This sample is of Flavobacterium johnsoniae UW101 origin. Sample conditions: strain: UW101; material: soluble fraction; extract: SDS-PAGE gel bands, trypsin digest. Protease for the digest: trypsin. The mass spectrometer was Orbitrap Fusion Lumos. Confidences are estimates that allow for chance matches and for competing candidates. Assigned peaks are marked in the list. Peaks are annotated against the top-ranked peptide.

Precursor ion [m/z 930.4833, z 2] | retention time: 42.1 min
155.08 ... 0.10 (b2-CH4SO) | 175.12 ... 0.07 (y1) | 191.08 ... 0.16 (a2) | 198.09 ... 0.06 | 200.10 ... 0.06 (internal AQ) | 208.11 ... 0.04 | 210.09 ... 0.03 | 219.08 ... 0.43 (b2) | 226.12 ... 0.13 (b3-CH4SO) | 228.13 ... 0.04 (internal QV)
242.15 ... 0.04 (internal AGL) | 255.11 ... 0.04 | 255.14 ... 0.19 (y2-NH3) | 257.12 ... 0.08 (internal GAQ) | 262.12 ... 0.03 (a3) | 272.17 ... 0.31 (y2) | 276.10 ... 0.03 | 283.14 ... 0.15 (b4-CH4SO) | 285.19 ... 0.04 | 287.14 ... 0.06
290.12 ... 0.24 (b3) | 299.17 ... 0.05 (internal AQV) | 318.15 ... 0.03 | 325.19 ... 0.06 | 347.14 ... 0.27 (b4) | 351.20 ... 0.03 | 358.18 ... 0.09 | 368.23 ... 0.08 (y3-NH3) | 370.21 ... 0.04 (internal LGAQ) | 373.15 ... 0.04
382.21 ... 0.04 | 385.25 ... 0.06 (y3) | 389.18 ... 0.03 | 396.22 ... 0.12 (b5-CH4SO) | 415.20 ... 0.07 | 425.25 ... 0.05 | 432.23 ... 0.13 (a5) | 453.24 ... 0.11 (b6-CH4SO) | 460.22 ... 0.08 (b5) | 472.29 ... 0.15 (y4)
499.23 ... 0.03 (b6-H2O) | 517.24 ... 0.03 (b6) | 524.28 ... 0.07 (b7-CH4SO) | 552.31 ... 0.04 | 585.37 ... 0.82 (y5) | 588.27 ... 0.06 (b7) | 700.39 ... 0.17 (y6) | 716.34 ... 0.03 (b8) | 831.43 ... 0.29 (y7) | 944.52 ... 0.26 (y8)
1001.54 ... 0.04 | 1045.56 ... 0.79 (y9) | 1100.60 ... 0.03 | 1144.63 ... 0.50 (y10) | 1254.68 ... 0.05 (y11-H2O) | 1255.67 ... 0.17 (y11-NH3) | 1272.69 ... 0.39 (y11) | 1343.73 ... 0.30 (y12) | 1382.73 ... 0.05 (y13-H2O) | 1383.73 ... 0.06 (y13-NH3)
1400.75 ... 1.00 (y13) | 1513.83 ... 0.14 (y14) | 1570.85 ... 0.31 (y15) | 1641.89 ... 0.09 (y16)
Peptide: M[Oxidation]AAGLGAQVTIMDLSLPR
Confidence in the match: near certain
Formula: C79H138N22O25S2; Backbone bonds with an ion: 16 of 17; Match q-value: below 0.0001; Protein: Alanine dehydrogenase (Fjoh_0022, A5FP13); Location: 186-203; Taxon: Flavobacterium johnsoniae; Observed mass: 1858.952 Da